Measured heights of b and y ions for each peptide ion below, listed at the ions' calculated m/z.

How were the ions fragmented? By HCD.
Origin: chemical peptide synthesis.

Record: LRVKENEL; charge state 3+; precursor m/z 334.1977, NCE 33
270.1924 (90)[b2] 313.7029 (26)[b5++]
369.2609 (67)[b3] 370.7243 (33)[b6++]
435.2456 (33)[b7++] 444.2509 (41)[y7++]
497.3558 (85)[b4] 626.3984 (100)[b5]
740.4413 (28)[b6]

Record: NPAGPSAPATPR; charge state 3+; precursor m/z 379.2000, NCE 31
175.1190 (65)[y1] 212.1030 (100)[b2]
271.1583 (50)[y5++] 272.1717 (55)[y2]
283.1401 (45)[b3] 340.1616 (75)[b4]
373.2194 (25)[y3] 437.2143 (10)[b5]
444.2565 (60)[y4] 541.3093 (80)[y5]
595.2834 (25)[b7]

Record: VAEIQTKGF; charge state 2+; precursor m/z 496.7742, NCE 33
166.0863 (50)[y1] 171.1128 (100)[b2]
223.1077 (10)[y2] 300.1554 (51)[b3]
347.2001 (5)[y6++] 351.2027 (45)[y3]
413.2395 (4)[b4] 414.2347 (5)[b8++]
452.2504 (51)[y4] 580.3090 (30)[y5]
693.3930 (43)[y6] 822.4356 (32)[y7]
827.4622 (5)[b8] 893.4727 (44)[y8]

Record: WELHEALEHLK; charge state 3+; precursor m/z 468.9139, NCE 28
147.1128 (30)[y1] 199.1315 (13)[y3++]
260.1969 (29)[y2] 263.6528 (7)[y4++]
283.6397 (4)[b4++] 316.1292 (17)[b2]
320.1949 (12)[y5++] 348.1610 (9)[b5++]
355.7134 (7)[y6++] 383.6796 (4)[b6++]
397.2558 (32)[y3] 420.2347 (6)[y7++]
429.2133 (1)[b3] 488.7642 (72)[y8++]
526.2984 (50)[y4] 545.3062 (73)[y9++]
566.2722 (5)[b4] 573.2723 (10)[b9++]
609.8275 (100)[y10++] 629.8144 (15)[b10++]
639.3824 (28)[y5] 695.3148 (2)[b5]
710.4196 (25)[y6] 766.3519 (4)[b6]
839.4622 (22)[y7] 879.4359 (1)[b7]
976.5211 (3)[y8] 1008.4785 (4)[b8]

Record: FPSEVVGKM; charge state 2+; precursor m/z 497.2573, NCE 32
150.0583 (24)[y1] 245.1284 (20)[b2]
278.1533 (14)[y2] 332.1605 (5)[b3]
335.1747 (32)[y3] 423.7231 (100)[y8++]
434.2432 (24)[y4] 461.2031 (9)[b4]
533.3116 (16)[y5] 560.2715 (11)[b5]
659.3399 (6)[b6] 662.3542 (14)[y6]
716.3614 (5)[b7] 749.3862 (63)[y7]
844.4564 (2)[b8] 846.4390 (29)[y8]

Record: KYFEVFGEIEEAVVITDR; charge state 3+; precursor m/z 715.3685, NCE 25
175.1190 (7)[y1] 290.1459 (8)[y2]
302.1767 (3)[y5++] 351.7109 (2)[y6++]
391.1936 (28)[y3] 439.2340 (2)[b3]
451.7507 (1)[y8++] 500.7424 (4)[b8++]
504.2776 (64)[y4] 557.2844 (2)[b9++]
568.2766 (4)[b4] 572.8140 (1)[y10++]
603.3461 (100)[y5] 621.8057 (6)[b10++]
667.3450 (19)[b5] 686.3270 (21)[b11++]
702.4145 (50)[y6] 721.8455 (26)[b12++]
771.3798 (7)[b13++] 773.4516 (27)[y7]
814.4134 (9)[b6] 820.9139 (4)[b14++]
871.4349 (3)[b7] 877.4560 (2)[b15++]
902.4942 (23)[y8] 927.9799 (1)[b16++]
1000.4775 (30)[b8] 1031.5367 (15)[y9]
1113.5615 (19)[b9] 1144.6208 (2)[y10]
1242.6041 (12)[b10] 1371.6467 (5)[b11]
1442.6838 (16)[b12] 1541.7522 (5)[b13]

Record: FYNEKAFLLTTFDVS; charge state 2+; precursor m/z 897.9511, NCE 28
205.1183 (32)[y2] 311.1390 (23)[b2]
320.1452 (9)[y3] 425.1819 (10)[b3]
467.2137 (13)[y4] 507.2582 (6)[b8++]
554.2245 (17)[b4] 563.8002 (23)[b9++]
568.2613 (9)[y5] 614.3240 (18)[b10++]
664.8479 (7)[b11++] 669.3090 (13)[y6]
682.3195 (12)[b5] 753.3566 (23)[b6]
782.3931 (8)[y7] 795.8956 (25)[b13++]
845.4298 (6)[b14++] 895.4771 (3)[y8]
900.4250 (39)[b7] 1013.5091 (71)[b8]
1126.5931 (100)[b9] 1227.6409 (43)[b10]
1241.6776 (3)[y11] 1328.6885 (14)[b11]
1475.7570 (4)[b12] 1484.7632 (5)[y13]
1590.7838 (25)[b13]

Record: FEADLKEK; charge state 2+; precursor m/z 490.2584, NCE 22
147.1128 (6)[y1] 276.1554 (4)[y2]
277.1183 (63)[b2] 348.1554 (7)[b3]
352.2029 (6)[y6++] 404.2504 (4)[y3]
416.7242 (6)[y7++] 463.1823 (5)[b4]
517.3344 (10)[y4] 576.2664 (3)[b5]
632.3614 (14)[y5] 703.3985 (100)[y6]
832.4411 (13)[y7] 833.4039 (10)[b7]

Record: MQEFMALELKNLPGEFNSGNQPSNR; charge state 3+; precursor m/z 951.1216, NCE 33
175.1190 (14)[y1] 260.1064 (78)[b2]
289.1619 (8)[y2] 376.1939 (7)[y3]
389.1489 (54)[b3] 473.2467 (91)[y4]
536.2173 (14)[b4] 601.3052 (13)[y5]
667.2578 (4)[b5] 702.3185 (16)[y13++]
715.3482 (9)[y6] 738.2949 (5)[b6]
758.8606 (2)[y14++] 772.3696 (33)[y7]
851.3790 (4)[b7] 859.4017 (35)[y8]
879.9295 (4)[y16++] 973.4446 (34)[y9]
980.4216 (4)[b8] 1057.5349 (2)[y19++]
1093.0535 (1)[y20++] 1120.5131 (28)[y10]
1158.5737 (2)[y21++] 1249.5557 (7)[y11]
1296.6292 (2)[y23++] 1306.5770 (15)[y12]
1335.6436 (4)[b11] 1403.6299 (100)[y13]
1448.7277 (4)[b12] 1516.7139 (11)[y14]
1630.7568 (15)[y15] 1758.8518 (2)[y16]

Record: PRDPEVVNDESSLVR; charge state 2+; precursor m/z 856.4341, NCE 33
175.1190 (47)[y1] 254.1611 (38)[b2]
274.1874 (6)[y2] 369.1881 (100)[b3]
387.2714 (2)[y3] 474.3035 (2)[y4]
511.7487 (3)[b9++] 561.3355 (18)[y5]
576.2700 (4)[b10++] 595.2834 (13)[b5]
619.7860 (2)[b11++] 663.3021 (3)[b12++]
672.3437 (13)[y12++] 690.3781 (57)[y6]
694.3519 (6)[b6] 719.8441 (3)[b13++]
793.4203 (7)[b7] 805.4050 (6)[y7]
807.9077 (7)[y14++] 907.4632 (4)[b8]
919.4479 (13)[y8] 1018.5164 (13)[y9]
1022.4902 (44)[b9] 1117.5848 (19)[y10]
1151.5327 (11)[b10] 1238.5648 (3)[b11]
1246.6273 (3)[y11] 1343.6802 (92)[y12]
1438.6809 (5)[b13] 1458.7070 (22)[y13]
1537.7493 (13)[b14]

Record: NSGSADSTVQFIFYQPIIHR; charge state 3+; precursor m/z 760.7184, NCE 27
175.1190 (16)[y1] 202.0822 (69)[b2]
259.1037 (16)[b3] 312.1779 (20)[y2]
318.2030 (11)[y5++] 346.1357 (13)[b4]
417.1729 (3)[b5] 425.2619 (14)[y3]
463.7640 (3)[y7++] 532.1998 (3)[b6]
537.2982 (8)[y8++] 593.8402 (7)[y9++]
635.3987 (100)[y5] 667.3744 (11)[y10++]
720.2795 (2)[b8] 731.4037 (16)[y11++]
763.4573 (41)[y6] 780.9379 (12)[y12++]
819.3479 (3)[b9] 831.4617 (13)[y13++]
874.9778 (29)[y14++] 926.5207 (50)[y7]
932.4912 (38)[y15++] 947.4065 (8)[b10]
968.0098 (36)[y16++] 1011.5258 (30)[y17++]
1040.0365 (72)[y18++] 1073.5891 (75)[y8]
1083.5526 (10)[y19++] 1094.4749 (9)[b11]
1186.6731 (24)[y9] 1207.5590 (4)[b12]
1333.7416 (19)[y10] 1354.6273 (2)[b13]
1461.8002 (15)[y11] 1560.8685 (3)[y12]